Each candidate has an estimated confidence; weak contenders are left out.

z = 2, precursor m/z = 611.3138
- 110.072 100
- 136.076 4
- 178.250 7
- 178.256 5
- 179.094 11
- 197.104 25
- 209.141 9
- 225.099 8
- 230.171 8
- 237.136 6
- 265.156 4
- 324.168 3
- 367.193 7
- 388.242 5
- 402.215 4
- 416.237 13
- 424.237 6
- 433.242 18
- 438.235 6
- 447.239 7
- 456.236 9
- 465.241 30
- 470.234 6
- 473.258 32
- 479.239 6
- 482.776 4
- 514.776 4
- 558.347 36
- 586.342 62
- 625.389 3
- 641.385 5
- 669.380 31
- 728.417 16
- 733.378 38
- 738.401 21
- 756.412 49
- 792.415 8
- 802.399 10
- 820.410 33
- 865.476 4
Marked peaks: 110.072 [H immonium], 197.104 [internal-SH-CO], 209.141 [internal-HV-CO], 225.099 [internal-SH], 230.171 [cleaved tag], 237.136 [internal-HV], 265.156 [y2+], 324.168 [internal-SHV], 388.242 [a2+], 402.215 [y3+], 416.237 [b2+], 470.234 [b7-H2O++], 473.258 [b3+], 479.239 [b7++], 558.347 [a4+], 586.342 [b4+], 669.380 [b5-CH4SO+], 733.378 [b5+], 756.412 [b6-CH4SO+], 792.415 [a6+], 802.399 [b6-H2O+], 820.410 [b6+]
Rank 1: [+229.1629]-GEGIM[+15.9949]SHVF
Est. probability: 0.99
Monoisotopic mass: 1220.6062 Da
Precursor error: +5.6 ppm
Taxon: Desulfitobacterium hafniense
Residues whose order the peaks leave open: G1-E2, V8-F9

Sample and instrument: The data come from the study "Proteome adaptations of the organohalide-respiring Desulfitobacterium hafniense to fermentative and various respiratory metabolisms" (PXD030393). Sample source (organism): Desulfitobacterium hafniense DCB-2. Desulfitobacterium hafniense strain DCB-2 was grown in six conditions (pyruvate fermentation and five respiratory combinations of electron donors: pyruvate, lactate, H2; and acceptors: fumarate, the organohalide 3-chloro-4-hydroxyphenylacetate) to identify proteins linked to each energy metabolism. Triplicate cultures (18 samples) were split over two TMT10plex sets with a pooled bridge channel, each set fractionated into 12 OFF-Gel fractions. Experimental condition: strain: DCB-2; material: cells; extract: OFF-Gel peptide fraction; fraction: 04. Proteins were proteolysed with trypsin. These are HCD spectra acquired on Orbitrap Fusion Lumos.